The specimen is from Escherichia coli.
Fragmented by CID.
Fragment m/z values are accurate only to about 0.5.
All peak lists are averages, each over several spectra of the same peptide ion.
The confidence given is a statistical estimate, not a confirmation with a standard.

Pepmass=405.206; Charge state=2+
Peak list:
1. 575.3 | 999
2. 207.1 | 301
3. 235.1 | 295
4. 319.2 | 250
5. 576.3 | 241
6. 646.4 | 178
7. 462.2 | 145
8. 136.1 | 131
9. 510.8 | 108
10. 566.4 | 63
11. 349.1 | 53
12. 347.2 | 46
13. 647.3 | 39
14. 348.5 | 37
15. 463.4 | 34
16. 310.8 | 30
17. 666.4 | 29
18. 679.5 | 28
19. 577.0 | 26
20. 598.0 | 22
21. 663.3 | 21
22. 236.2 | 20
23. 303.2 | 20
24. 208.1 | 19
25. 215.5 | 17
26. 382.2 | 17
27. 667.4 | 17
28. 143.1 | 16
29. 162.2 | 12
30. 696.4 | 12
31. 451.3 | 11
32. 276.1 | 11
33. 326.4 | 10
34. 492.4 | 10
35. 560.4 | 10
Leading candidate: YAIDAEK
Reliability: 0.99
Formula: C36H56N8O13 | Calculated monoisotopic mass: 808.3967 Da | Share of listed intensity explained: 70% | Bond coverage: 5 of 6 | Protein: dTDP-glucose 4,6-dehydratase 1 (rfbB, P37759) | Protein positions: 304-310 | Protein's organism: Escherichia coli | Residues the ladder does not order: A5-E6
Labelled peaks: a2 at 207.1, b2 at 235.1, y3 at 347.2, y4 at 462.2, y4 M+1 at 463.4, y5 at 575.3, y5 M+1 at 576.3, y6 at 646.4, y6 M+1 at 647.3, b6 at 663.3